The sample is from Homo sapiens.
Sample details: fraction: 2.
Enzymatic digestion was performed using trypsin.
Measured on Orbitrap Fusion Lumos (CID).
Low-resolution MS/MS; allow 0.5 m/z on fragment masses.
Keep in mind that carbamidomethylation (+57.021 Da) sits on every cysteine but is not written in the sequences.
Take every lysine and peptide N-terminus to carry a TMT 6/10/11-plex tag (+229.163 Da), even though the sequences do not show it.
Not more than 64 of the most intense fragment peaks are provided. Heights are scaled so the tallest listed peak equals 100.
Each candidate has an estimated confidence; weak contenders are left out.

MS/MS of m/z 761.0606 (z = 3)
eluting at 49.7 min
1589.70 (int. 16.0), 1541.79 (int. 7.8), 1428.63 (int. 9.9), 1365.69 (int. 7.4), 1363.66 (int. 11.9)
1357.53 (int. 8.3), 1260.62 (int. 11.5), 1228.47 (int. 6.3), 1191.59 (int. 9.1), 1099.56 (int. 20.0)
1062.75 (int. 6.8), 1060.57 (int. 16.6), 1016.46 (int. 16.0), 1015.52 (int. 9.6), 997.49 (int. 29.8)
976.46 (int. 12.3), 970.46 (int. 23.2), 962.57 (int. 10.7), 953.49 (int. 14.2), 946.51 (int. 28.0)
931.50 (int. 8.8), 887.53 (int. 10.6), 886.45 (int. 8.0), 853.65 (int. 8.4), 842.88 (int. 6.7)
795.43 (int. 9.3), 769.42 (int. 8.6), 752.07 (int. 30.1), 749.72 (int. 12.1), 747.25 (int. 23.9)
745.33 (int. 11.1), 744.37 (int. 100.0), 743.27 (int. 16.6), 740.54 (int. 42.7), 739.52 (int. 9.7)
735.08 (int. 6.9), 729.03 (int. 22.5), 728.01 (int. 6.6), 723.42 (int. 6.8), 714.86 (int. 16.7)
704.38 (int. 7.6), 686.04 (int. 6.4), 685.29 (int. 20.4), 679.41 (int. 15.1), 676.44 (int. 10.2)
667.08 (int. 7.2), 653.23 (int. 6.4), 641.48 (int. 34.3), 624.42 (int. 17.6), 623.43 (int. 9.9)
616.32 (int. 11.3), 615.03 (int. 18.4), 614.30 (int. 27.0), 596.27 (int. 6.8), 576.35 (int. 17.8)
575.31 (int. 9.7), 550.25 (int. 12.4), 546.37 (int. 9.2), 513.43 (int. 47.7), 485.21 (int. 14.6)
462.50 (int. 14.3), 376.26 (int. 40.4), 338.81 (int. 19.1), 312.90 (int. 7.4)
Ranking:
1. EEQQPEEEEALVQHK (secure)
Mods: only the fixed ones
Elemental formula: C92[13C]8H159N23[15N]2O35
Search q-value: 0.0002
Protein's organism: Homo sapiens
Neutral mass: 2280.160 Da
Stretches of unproven order: E1-Q3, P5-E6
Explained peaks: 376.26 = y1, 513.43 = y2, 550.25 = b7++ or y12-H2O+++, 615.03 = b8++, 616.32 = b3, 623.43 = y3-H2O, 624.42 = y3-NH3, 641.48 = y3, 679.41 = b9++, 714.86 = b10++, 723.42 = y4-NH3, 740.54 = y4, 744.37 = b4, 745.33 = b4 13C, 769.42 = y11++, 853.65 = y5, 953.49 = b14++ or b6-NH3, 970.46 = b6, 1099.56 = b7, 1228.47 = b8, 1357.53 = b9, 1428.63 = b10, 1541.79 = b11